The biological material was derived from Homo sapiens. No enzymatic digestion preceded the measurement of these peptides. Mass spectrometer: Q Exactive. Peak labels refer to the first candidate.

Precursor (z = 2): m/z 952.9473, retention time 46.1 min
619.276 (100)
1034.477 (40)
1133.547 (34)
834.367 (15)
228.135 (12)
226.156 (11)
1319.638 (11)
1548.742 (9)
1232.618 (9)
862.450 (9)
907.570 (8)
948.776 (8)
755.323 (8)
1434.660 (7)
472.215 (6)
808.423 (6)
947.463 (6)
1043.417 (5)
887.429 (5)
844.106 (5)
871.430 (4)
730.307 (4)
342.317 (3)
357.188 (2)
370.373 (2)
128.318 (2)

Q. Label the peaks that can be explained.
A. [(619.276, "y5"), (834.367, "y7 +SQ"), (947.463, "y8 +L"), (1034.477, "y9 +S"), (1133.547, "y10 +V"), (1232.618, "y11 +V"), (1319.638, "y12 +S"), (1548.742, "y14 +DN"), (228.135, "b2 +IN"), (871.430, "b8"), (730.307, "y6-NH3"), (755.323, "b7-NH3"), (226.156, "internal PK")]

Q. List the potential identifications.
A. INEDNSVVSLSQPKMDE (confidence 0.99)

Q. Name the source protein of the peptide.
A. Transitional endoplasmic reticulum ATPase (VCP, P55072), residues 32 to 48.

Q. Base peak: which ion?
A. The ion y5 gives the peak at m/z 619.276; it corresponds to the last 5 residues (PKMDE), charge 1+.